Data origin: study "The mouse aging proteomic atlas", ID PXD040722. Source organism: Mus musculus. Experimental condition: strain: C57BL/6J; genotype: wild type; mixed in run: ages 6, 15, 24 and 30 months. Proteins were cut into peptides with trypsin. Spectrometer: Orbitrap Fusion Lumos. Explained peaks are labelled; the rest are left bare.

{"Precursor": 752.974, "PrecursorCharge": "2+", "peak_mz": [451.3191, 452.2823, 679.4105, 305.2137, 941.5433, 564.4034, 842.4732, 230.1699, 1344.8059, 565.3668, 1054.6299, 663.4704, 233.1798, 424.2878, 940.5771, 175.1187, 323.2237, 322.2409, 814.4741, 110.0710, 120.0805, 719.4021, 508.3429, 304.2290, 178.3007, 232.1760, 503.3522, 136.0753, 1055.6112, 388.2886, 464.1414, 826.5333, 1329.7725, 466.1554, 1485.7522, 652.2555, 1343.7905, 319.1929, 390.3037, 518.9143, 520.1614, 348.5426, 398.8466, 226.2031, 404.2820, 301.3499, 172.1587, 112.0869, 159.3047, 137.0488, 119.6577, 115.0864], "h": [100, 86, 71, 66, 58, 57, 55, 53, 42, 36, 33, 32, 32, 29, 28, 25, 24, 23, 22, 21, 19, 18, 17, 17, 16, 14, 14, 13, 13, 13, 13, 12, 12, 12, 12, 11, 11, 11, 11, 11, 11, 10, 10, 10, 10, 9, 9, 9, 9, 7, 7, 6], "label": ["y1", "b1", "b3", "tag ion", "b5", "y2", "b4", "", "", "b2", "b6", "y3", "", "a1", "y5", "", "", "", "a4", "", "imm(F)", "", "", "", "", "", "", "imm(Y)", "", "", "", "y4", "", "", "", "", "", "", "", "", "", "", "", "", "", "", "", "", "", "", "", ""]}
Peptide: [TMTpro]-FINYVIK[TMTpro]
Probability: 0.99
Mods: a TMTpro tag on the N-terminus and a TMTpro tag on K7
Formula: C61[13C]14H119N11[15N]4O16
Explained intensity: 57%
Cleavages seen: 6 of 6
Taxon: Mus musculus